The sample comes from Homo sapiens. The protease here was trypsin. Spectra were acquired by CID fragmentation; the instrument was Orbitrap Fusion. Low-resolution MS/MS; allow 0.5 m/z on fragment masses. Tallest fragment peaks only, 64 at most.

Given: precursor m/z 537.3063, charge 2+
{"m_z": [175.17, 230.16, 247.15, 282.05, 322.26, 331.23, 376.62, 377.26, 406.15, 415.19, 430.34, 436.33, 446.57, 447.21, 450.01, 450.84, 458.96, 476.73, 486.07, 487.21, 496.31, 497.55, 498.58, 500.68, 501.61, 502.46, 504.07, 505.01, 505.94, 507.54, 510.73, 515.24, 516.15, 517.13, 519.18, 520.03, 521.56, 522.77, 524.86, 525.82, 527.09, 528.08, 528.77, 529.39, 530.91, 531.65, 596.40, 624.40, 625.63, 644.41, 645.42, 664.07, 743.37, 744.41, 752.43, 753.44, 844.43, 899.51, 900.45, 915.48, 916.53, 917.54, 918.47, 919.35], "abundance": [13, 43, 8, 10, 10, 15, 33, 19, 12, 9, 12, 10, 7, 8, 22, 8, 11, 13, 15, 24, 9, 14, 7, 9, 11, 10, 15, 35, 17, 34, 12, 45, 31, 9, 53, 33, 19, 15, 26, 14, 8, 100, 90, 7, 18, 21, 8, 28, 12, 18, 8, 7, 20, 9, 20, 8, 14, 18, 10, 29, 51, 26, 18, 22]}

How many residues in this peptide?
Length: 7 residues.

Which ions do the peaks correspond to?
  175.17 y1+
  322.26 y2+
  331.23 b1+
  376.62 b5++
  430.34 b2+
  487.21 b3+
  528.08 precursor-H2O++
  596.40 a4+
  624.40 b4+
  644.41 y5+
  645.42 y5+ isotope
  743.37 y6+
  744.41 y6+ isotope
  752.43 b5+
  753.44 b5+ isotope
  899.51 b6+
  900.45 b6+ isotope

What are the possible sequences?
(tmt)-TVGHQFR
Confidence in the match: near certain, 98%

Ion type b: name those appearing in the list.
b1, b2, b3, b4, b5 and b6.

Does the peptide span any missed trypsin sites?
Missed sites: 0.